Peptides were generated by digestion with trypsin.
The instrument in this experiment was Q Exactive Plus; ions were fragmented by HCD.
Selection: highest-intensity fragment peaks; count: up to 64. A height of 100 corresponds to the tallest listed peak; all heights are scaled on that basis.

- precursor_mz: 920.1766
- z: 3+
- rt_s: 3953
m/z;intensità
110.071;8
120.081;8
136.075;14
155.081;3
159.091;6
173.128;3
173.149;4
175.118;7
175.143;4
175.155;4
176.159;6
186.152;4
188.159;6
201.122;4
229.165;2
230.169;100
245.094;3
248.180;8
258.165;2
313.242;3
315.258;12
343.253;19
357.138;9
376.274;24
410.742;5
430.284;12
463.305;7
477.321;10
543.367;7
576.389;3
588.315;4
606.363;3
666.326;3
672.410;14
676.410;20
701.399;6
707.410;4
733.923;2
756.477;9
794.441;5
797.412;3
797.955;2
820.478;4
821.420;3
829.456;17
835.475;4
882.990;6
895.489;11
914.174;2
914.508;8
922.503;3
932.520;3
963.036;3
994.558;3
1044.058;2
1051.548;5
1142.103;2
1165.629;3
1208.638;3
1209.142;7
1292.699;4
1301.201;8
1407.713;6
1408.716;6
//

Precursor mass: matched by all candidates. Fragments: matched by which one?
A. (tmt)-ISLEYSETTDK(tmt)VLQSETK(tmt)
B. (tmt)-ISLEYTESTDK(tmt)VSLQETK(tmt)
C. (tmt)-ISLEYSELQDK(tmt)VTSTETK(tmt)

Answer: C ((tmt)-ISLEYSELQDK(tmt)VTSTETK(tmt)).

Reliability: very strong, 99%
Peak labels:
376.274: y1
477.321: y2
606.363: y3
707.410: y4
794.441: y5
895.489: y6
994.558: y7
676.410: y8++
733.923: y9++
797.955: y10++
1044.058: y14++
1208.638: y17++
343.253: b1
430.284: b2
543.367: b3
672.410: b4
835.475: b5
922.503: b6
1051.548: b7
1407.713: b10
882.990: b11++
932.520: b12++
315.258: a1
914.174: parent-H2O+++
914.508: parent-NH3+++
173.128: int. SL-CO
201.122: int. SL
136.075: immonium Y
230.169: tag ion
1209.142: y17++ 13C
1408.716: b10 13C